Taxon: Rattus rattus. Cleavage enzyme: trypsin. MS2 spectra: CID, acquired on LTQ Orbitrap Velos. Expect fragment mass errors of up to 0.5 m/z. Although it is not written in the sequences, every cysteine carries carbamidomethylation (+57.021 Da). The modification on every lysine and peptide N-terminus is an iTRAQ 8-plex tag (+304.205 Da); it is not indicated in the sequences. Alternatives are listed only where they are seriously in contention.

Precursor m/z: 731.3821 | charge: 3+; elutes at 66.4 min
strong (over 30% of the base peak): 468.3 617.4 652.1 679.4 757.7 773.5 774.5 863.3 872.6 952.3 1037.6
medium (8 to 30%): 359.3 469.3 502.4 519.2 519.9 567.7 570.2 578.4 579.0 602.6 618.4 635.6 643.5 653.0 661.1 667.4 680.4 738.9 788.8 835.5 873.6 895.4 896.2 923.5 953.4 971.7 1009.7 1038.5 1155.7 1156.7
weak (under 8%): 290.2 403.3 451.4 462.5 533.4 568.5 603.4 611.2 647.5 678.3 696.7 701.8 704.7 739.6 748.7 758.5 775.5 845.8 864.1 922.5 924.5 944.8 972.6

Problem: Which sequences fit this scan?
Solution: YPNPM[Oxidation]NPSVVGVDVLDR (confident)

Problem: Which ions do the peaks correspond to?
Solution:
y2 290.2
y3 403.3
y4 502.4
y5 617.4
y7 773.5
y8 872.6
y9 971.7
y11 1155.7
y11++ 578.4
y12++ 635.6
y14++ 757.7
y16++ 863.3
b1 468.3
b3 679.4
b5 923.5
b6 1037.6
b9++ 661.1
b11++ 738.9
b12++ 788.8
b15++ 952.3
b16++ 1009.7
b8-H2O++ 602.6
b9-H2O++ 652.1
b1 isotope 469.3
y5 isotope 618.4
b3 isotope 680.4
y7 isotope 774.5
y8 isotope 873.6
b5 isotope 924.5
y9 isotope 972.6
b6 isotope 1038.5
y11 isotope 1156.7

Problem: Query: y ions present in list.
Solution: y2, y3, y4, y5, y7, y8, y9, y11, y12, y14 and y16.

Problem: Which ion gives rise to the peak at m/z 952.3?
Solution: mz=952.3; ion=b15++; description=the first 15 residues (YPNPMNPSVVGVDVL), charge 2+